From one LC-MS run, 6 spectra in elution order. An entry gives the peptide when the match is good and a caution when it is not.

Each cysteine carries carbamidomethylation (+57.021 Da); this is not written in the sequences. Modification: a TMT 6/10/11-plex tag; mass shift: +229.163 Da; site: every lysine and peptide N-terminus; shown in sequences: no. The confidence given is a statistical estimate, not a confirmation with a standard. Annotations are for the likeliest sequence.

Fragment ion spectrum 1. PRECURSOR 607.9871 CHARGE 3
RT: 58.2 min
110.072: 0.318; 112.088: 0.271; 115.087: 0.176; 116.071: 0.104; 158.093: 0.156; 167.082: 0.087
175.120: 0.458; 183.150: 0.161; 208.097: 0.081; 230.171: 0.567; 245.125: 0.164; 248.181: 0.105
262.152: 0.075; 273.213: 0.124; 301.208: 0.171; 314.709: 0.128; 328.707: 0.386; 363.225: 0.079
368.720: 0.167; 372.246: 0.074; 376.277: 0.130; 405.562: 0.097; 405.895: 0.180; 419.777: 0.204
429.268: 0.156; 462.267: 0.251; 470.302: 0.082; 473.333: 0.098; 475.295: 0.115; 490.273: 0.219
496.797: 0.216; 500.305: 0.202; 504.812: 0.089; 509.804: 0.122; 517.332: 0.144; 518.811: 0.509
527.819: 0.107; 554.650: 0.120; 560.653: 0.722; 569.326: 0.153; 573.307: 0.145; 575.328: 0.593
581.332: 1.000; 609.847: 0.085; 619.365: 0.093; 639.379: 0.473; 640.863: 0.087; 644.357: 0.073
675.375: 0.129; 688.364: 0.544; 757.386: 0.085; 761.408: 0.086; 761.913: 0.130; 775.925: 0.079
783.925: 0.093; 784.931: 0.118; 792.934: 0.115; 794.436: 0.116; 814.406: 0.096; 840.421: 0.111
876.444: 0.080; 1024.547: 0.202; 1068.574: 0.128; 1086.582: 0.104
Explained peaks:
175.12,y1 +R
262.15,y2 +S
462.27,y4 +SL
688.36,y6 +PE
301.21,b1 +A
372.25,b2 +A
429.27,b3 +G
500.31,b4 +A
328.71,b5 2+ +R
158.09,y1-NH3
245.13,y2-NH3
757.39,y7-H3PO4
1068.57,y10-H3PO4
639.38,b5-NH3
368.72,b6-NH3 2+
475.30,b8-H2O 2+
518.81,b9-H3PO4 2+
675.38,b12-H3PO4 2+
273.21,a1
575.33,precursor-H3PO4 3+
112.09,immonium R-NH3
230.17,whole tag
Top hit: AAGARPLTS(ph)PESLSR
Conf.: moderate
Could also be: AAGARPLT(ph)SPESLSR (very weak)

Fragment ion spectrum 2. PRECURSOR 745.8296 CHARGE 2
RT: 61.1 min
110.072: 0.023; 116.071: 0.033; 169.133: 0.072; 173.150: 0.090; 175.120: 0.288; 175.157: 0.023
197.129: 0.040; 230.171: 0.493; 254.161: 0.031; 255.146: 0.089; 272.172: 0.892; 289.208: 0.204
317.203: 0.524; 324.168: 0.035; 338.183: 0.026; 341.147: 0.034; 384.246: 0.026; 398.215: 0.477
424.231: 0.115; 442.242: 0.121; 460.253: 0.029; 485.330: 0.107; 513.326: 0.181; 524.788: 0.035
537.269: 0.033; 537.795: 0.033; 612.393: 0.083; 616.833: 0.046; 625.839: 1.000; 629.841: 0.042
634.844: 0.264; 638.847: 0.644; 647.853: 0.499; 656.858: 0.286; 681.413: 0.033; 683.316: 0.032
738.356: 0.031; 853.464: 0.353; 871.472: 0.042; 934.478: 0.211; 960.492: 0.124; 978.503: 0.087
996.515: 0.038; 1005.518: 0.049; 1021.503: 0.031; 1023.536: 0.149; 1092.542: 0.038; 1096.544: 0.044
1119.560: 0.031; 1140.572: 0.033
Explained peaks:
175.12,y1 +R
272.17,y2 +P
317.20,b1 +S
513.33,b3 +PV
612.39,b4 +V
254.16,y2-H2O
255.15,y2-NH3
442.24,y4-H3PO4
681.41,b5-H3PO4
853.46,b7-H3PO4
289.21,a1
485.33,a3
230.17,whole tag
Top hit: SPVVS(ph)GDTS(ph)PR
Conf.: very strong

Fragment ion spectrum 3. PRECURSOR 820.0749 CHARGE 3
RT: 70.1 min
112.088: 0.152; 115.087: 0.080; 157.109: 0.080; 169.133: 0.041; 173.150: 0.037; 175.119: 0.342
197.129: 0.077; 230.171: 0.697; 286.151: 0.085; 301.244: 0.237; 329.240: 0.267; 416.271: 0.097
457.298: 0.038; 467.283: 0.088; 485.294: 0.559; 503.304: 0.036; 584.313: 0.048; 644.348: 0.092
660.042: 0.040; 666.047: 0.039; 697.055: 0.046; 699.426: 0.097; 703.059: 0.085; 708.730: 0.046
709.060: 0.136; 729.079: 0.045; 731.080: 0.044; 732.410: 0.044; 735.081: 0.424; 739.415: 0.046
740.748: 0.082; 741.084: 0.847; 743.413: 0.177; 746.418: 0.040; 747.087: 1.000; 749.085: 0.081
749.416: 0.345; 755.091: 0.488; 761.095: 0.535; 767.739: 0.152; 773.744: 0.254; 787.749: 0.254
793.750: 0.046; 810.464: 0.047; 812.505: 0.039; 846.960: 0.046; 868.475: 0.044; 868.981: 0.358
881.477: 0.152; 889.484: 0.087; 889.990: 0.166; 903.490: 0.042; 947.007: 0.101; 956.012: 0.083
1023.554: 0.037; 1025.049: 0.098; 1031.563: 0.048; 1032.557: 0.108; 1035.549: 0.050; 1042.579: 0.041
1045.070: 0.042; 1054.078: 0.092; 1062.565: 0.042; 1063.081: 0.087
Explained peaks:
175.12,y1 +R
644.35,y5
329.24,b1 +V
416.27,b2 +S
503.30,b3 +S
699.43,b5 +PV
812.51,b6 +L
157.11,y1-H2O
286.15,y2-H2O
485.29,b3-H2O
301.24,a1
112.09,immonium R-NH3
230.17,whole tag
Top hit: VSSPVLET(ph)VQQRT(ph)PSRER
Conf.: moderate
Could also be: VSSPVLETVQQRT(ph)PS(ph)RER (very weak); VSSPVLET(ph)VQQRTPS(ph)RER (very weak)

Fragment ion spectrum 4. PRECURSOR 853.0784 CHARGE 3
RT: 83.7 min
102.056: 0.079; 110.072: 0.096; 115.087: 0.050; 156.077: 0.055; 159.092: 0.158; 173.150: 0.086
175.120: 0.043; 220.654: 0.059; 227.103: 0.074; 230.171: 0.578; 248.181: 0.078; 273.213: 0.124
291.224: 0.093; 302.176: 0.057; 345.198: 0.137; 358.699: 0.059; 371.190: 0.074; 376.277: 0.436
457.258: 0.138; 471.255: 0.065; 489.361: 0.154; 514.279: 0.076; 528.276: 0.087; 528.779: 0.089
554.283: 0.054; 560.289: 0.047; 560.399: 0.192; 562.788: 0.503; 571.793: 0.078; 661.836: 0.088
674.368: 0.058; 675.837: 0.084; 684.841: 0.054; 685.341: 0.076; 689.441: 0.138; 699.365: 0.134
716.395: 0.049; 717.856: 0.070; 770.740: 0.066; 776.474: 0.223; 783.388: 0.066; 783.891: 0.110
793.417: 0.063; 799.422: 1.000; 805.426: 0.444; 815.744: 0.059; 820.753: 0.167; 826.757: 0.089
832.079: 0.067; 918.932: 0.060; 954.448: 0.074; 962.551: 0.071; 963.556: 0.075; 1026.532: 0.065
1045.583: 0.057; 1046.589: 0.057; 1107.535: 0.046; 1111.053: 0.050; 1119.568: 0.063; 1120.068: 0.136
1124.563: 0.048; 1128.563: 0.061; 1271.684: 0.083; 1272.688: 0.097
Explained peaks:
376.28,y1 +K
489.36,y2 +I
560.40,y3 +A
689.44,y4 +E
776.47,y5 +S
962.55,y6 +W
345.20,b1 +D
560.29,b3 +NT
716.40,b4 +R
358.70,b4 2+
471.26,b7 2+ +PGA
528.28,b8 2+ +N
1271.68,y9-CH4SO
699.37,b4-NH3
1124.56,b9-H3PO4
562.79,b9-H3PO4 2+
675.84,b11-H3PO4 2+
102.06,immonium E
159.09,immonium W
230.17,whole tag
528.78,b8 2+ M+1
963.56,y6 M+1
1272.69,y9-CH4SO M+1
Top hit: DNTRPGANS(ph)PEM(ox)WSEAIK
Conf.: very strong

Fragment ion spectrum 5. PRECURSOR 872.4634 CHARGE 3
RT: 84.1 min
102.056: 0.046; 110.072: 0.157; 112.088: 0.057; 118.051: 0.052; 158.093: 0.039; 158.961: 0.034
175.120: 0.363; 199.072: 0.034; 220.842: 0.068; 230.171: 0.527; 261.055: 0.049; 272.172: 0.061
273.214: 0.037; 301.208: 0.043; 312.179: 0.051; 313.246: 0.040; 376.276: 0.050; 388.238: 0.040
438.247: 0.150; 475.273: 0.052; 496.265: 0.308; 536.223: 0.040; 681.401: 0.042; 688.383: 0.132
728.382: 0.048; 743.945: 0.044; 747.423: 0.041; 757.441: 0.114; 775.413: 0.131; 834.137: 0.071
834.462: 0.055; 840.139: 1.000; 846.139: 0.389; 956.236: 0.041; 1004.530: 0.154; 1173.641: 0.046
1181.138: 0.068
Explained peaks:
175.12,y1 +R
312.18,y2 +H
496.27,y4 +PS
301.21,b1 +A
388.24,b2 +S
475.27,b3 +S
688.38,b5 +VN
775.41,b6 +S
757.44,b11 2+
158.09,y1-NH3
1004.53,y9-H3PO4
681.40,y10-H3PO4 2+
273.21,a1
747.42,a6
110.07,immonium H
112.09,immonium R-NH3
230.17,whole tag
Top hit: ASSVNSPLGNKPQTLS(ph)PSHR
Conf.: strong
Could also be: ASSVNSPLGNKPQT(ph)LSPSHR (very weak)

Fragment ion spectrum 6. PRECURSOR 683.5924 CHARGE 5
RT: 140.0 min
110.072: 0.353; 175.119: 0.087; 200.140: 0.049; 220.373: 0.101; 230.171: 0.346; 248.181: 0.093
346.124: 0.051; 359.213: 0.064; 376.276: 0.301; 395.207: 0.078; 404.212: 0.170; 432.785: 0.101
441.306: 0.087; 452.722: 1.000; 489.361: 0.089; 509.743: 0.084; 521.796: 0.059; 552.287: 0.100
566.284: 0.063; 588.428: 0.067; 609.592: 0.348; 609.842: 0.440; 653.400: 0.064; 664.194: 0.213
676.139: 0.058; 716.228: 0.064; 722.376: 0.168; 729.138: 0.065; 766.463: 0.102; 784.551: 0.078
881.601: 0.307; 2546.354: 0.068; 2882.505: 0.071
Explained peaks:
376.28,y1 +K
489.36,y2 +I
588.43,y3 +V
784.55,y5 +PV
881.60,y6 +P
441.31,y6 2+
395.21,b5 2+
452.72,b6 2+ +D
509.74,b7 2+ +N
566.28,b8 2+ +L
230.17,whole tag
Top hit: SSNRDDNLPLTEAVRPKT(ph)PPVVIK
Conf.: moderate
Could also be: SSNRDDNLPLT(ph)EAVRPKTPPVVIK (very weak)

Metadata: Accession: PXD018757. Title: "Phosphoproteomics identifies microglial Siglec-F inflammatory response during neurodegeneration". organism=Mus musculus. Urea lysis, trypsin digestion, TMT 6/10-plex labelling, pTyr IP plus IMAC, pSer/pThr motif IP, high-pH fractionation, Fe-NTA; nanoLC-MS/MS on Q Exactive Plus/HF-X Orbitrap, HCD. Sample details: method: TMT labelled, phosphopeptide enrichment, LC-MS/MS. For digestion, trypsin was used. The method of fragmentation was HCD.